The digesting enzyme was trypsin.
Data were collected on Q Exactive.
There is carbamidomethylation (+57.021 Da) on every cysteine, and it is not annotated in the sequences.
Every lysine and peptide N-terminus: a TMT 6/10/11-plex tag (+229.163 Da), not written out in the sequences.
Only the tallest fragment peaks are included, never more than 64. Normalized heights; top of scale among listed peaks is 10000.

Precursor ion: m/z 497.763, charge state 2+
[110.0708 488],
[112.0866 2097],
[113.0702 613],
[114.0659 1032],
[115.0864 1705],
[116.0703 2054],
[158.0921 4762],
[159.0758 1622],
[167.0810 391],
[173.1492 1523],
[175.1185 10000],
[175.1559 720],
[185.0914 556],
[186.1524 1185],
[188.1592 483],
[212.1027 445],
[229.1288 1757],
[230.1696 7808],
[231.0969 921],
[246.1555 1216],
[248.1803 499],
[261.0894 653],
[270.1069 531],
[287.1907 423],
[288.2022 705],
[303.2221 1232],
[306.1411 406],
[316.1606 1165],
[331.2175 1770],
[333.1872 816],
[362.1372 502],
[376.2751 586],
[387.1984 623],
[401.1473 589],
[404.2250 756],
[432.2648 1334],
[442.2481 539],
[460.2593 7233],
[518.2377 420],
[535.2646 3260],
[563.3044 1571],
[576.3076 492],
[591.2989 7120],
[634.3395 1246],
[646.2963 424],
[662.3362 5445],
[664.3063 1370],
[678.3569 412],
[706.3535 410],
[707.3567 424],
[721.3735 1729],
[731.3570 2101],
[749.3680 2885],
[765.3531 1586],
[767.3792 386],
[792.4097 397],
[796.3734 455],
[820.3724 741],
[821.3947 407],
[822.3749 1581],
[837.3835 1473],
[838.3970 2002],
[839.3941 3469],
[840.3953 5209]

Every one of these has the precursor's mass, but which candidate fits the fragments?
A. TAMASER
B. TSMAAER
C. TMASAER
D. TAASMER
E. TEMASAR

TEMASAR, choice E. Matched fragment ions of the b and y series: 3 for A, 3 for B, 3 for C, 3 for D and 11 for E.

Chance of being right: 0.99
Peak assignments: imm. R-NH3 = 112.09, y1-NH3 = 158.09, int(AS) = 159.08, y1 = 175.12, y2-NH3 = 229.13, whole tag = 230.17, y2 = 246.16, int(EM) = 261.09, a1 = 303.22, y3-NH3 = 316.16, b1 = 331.22, y3 = 333.19, y4-NH3 = 387.20, y4 = 404.23, a2 = 432.26, b2-H2O = 442.25, b2 = 460.26, y5-NH3 = 518.24, y5 = 535.26, a3 = 563.30, b3 = 591.30, a4 = 634.34, y6-H2O = 646.30, b4 = 662.34, y6 = 664.31, a5 = 721.37, b5-H2O = 731.36, b5 = 749.37